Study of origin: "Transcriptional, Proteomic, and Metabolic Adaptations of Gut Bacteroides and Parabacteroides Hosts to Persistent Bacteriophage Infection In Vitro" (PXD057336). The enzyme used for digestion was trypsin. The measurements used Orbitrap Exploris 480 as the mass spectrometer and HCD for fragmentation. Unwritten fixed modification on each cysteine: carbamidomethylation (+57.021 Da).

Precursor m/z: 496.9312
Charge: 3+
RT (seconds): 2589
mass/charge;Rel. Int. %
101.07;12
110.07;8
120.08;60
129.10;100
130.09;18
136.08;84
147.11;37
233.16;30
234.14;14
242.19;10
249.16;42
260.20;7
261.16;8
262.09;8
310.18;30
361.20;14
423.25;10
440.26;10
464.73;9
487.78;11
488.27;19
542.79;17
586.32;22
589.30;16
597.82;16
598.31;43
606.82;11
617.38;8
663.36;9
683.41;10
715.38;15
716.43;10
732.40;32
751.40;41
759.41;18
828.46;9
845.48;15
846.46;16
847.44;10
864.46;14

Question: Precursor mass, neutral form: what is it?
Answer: Subtract 1.00728 from the m/z and multiply the result by 3: 1487.772 Da.

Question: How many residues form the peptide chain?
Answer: 13 residues long.

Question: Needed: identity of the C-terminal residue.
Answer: Lysine, i.e. K.

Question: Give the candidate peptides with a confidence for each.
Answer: YLQSSGHSQIQLK (secure)

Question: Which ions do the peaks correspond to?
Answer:
m/z 147.11: y_1
m/z 260.20: y_2
m/z 716.43: y_6
m/z 542.79: y_10++
m/z 606.82: y_11++
m/z 663.36: y_12++
m/z 129.10: y_1-H2O
m/z 130.09: y_1-NH3
m/z 242.19: y_2-H2O
m/z 597.82: y_11-H2O++
m/z 598.31: y_11-NH3++
m/z 249.16: a_2
m/z 101.07: Imm-Q
m/z 110.07: Imm-H
m/z 136.08: Imm-Y

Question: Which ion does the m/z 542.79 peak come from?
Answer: The signal at m/z 542.79 corresponds to y_10++, namely the last 10 residues (SSGHSQIQLK), charge 2+.

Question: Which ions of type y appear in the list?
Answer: y1, y2, y6, y10, y11 and y12.

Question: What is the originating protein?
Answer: HAD family hydrolase (DWX27_18820, A0A412P239, Bacteroides intestinalis), residues 9 to 21.

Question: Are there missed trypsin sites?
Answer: Zero.